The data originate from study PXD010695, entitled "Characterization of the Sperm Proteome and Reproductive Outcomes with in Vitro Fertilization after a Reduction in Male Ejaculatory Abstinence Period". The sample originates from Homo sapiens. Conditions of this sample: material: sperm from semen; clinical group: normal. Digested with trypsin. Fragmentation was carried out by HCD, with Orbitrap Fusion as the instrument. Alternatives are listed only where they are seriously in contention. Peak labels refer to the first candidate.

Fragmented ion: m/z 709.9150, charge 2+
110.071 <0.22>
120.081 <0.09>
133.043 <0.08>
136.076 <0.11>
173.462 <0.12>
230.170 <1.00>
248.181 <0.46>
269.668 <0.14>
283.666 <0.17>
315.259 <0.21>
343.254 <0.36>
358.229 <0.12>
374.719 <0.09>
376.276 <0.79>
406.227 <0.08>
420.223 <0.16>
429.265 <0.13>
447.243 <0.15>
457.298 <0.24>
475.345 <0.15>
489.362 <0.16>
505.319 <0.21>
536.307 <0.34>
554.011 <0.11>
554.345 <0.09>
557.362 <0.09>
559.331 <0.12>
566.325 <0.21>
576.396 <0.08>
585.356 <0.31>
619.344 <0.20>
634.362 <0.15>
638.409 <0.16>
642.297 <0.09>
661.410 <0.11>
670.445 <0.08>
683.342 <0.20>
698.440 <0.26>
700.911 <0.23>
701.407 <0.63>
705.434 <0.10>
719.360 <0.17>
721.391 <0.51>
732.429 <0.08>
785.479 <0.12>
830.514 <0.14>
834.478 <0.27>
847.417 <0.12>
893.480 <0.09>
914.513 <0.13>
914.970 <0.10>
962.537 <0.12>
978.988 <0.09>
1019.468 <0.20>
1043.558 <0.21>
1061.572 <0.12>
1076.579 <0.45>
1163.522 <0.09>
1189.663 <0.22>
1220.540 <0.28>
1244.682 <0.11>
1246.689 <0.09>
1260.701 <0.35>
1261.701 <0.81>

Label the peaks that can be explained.
cleaved tag 230.170
a1 315.259
b1 343.254
y1 376.276
b2 457.298
y2 505.319
a3 557.362
b3 585.356
y3 634.362
a4 670.445
b4 698.440
precursor-H2O++ 700.911
precursor-NH3++ 701.407
y4 721.391
b5 785.479
y5 834.478
b6 914.513
y6 962.537
b7 1043.558
y7 1076.579

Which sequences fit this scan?
[+229.1629]-LNQLSEEK[+229.1629]
Assignment confidence: 0.99

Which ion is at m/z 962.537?
The m/z 962.537 peak is y6, meaning the last 6 residues (QLSEEK), charge 1+.